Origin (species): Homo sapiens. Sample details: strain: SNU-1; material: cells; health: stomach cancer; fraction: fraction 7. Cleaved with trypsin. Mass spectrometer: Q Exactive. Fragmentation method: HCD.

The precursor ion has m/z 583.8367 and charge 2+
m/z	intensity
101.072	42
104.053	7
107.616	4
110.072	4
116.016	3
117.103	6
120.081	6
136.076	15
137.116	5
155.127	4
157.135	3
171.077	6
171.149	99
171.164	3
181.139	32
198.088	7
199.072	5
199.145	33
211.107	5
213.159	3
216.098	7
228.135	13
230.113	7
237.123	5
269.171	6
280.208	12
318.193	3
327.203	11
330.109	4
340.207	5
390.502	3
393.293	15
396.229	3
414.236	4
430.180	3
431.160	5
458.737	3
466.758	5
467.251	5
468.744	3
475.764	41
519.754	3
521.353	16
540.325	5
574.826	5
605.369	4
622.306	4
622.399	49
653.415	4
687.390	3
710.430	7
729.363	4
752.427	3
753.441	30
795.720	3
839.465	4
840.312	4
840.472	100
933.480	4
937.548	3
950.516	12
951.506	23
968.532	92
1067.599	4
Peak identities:
181.139,y1
280.208,y2
393.293,y3
521.353,y4
622.399,y5
753.441,y6
840.472,y7
968.532,y8
1067.599,y9
199.145,b2
327.203,b3
414.236,b4
605.369,y5-NH3
950.516,y8-H2O
951.506,y8-NH3
475.764,y8-H2O^2
396.229,b4-H2O
171.149,a2
198.088,internal-QS-H2O
213.159,internal-LV
216.098,internal-QS
228.135,internal-VQ
230.113,internal-TQ
101.072,imm. Q
104.053,imm. M
What it could be:
1) VVQSMTQLVR(+6.02) (prob. 0.99)
Modified residues: a heavy SILAC label on R10
Formula: C43[13C]6H89N15O15S
Precursor mass error: +0.3 ppm
Share of listed intensity explained: 79%
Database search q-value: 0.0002
Species: Homo sapiens
Precursor neutral mass: 1165.659 Da
Order not fixed by the main ion series: none